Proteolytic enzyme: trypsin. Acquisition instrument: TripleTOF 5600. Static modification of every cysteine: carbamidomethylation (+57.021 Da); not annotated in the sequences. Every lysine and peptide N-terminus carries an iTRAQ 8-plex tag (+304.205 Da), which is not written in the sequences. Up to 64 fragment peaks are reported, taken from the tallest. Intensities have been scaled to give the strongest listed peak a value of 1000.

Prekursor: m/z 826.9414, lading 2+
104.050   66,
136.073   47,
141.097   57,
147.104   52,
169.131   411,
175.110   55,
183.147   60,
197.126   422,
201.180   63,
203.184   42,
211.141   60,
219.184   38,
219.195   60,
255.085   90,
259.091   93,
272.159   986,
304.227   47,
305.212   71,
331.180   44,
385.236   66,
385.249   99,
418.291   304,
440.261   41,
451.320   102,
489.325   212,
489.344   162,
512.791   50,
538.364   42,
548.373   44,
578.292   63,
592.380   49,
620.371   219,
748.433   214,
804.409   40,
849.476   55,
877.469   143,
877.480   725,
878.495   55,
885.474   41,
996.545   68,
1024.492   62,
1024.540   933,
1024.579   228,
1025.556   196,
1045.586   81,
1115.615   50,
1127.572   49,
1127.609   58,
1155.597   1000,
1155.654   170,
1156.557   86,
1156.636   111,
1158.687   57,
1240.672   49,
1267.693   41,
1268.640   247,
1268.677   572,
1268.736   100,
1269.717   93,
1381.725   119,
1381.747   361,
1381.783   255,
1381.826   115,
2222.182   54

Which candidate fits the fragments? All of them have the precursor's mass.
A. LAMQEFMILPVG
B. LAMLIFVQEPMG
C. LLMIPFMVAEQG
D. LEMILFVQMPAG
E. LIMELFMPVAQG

Choice A, LAMQEFMILPVG. The counts of b and y ions that match are 12 for A, 3 for B, 1 for C, 1 for D and 1 for E.

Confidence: high, 99%
Matched peaks: 104.050 Imm-M, 175.110 y2, 197.126 internal PV, 272.159 y3, 305.212 whole tag, 385.249 y4, 418.291 b1, 489.325 b2, 592.380 a3, 620.371 b3, 748.433 b4, 849.476 a5, 877.480 b5, 996.545 a6, 1024.540 b6, 1155.597 b7, 1240.672 a8, 1268.677 b8, 1381.747 b9